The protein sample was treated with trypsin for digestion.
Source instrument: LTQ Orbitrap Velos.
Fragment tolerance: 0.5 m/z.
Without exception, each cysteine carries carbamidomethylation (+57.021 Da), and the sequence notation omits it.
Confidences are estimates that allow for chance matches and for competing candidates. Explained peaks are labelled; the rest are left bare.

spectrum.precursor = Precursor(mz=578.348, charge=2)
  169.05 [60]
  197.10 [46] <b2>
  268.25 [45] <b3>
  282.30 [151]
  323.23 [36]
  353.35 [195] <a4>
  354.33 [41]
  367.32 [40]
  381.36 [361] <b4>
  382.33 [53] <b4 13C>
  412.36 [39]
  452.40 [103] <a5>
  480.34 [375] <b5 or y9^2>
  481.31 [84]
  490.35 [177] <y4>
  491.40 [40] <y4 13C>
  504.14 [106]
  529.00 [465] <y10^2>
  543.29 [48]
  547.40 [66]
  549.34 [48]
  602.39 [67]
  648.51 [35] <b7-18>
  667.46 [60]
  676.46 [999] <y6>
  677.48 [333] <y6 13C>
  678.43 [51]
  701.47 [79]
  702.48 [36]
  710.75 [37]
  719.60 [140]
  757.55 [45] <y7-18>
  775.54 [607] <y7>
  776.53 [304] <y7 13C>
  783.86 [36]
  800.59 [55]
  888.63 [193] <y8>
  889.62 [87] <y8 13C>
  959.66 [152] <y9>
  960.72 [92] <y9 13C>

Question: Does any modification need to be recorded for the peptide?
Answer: The answer is no.

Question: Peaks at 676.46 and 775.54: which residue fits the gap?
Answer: A difference of 99.08 is observed; it matches valine (V), residue mass 99.07.

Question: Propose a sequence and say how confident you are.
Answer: {"VPAIVVSPFAR": 0.98}

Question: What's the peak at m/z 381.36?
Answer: The ion observed at m/z 381.36 is b4. It represents the first 4 residues (VPAI), charge 1+.

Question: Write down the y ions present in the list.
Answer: y4, y6, y7, y8, y9 and y10.

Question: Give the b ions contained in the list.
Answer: b2, b3 and b4.